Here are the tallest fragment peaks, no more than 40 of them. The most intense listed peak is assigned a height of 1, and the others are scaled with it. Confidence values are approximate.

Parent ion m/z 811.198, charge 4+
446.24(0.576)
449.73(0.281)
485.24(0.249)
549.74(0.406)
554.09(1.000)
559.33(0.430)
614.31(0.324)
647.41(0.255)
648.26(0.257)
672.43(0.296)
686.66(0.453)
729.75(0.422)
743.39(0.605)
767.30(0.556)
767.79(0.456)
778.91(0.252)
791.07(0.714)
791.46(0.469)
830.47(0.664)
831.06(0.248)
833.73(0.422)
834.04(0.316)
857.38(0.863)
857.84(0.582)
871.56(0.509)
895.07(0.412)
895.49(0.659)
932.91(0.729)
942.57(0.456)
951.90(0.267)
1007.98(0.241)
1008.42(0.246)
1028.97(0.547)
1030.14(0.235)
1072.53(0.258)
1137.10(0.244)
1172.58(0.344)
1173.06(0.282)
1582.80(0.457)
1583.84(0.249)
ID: (tmtpro)-QLTHNAEEK(tmtpro)PGEDELAQALLGLTR, probability 99%
Mods: a TMTpro tag on the N-terminus and a TMTpro tag on K9 | Matched intensity: 68% | Backbone bonds with an ion: 16 of 23 | Taxon: Streptomyces formicae
Interpreted peaks: b18 3+ at 857.38 | b20 3+ at 932.91 | b16 3+ at 791.07 | b9 2+ at 830.47 | b19 3+ at 895.49 | y7 or y14 2+ at 743.39 | y4 at 446.24 | y8 at 871.56 | y15 at 1582.80 | y9 at 942.57 | b13 3+ at 686.66 | y5 at 559.33 | b17 3+ at 833.73 | b14 3+ at 729.75 | b7 2+ at 549.74 | y19 2+ at 1172.58 | b8 2+ at 614.31 | y6 at 672.43 | b5 2+ at 449.73 | b21 3+ at 951.90 | y17 2+ at 1072.53 | b12 3+ at 648.26 | b3 at 647.41 | y15 13C at 1583.84 | b6 2+ at 485.24 | y16 2+ at 1008.42 | y18 2+ at 1137.10

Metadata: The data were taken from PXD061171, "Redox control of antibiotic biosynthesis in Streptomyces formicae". The specimen is from Streptomyces formicae. Protease for the digest: trypsin. These are CID spectra acquired on Orbitrap Eclipse. Fragment masses are of low resolution, good to about 0.5 m/z.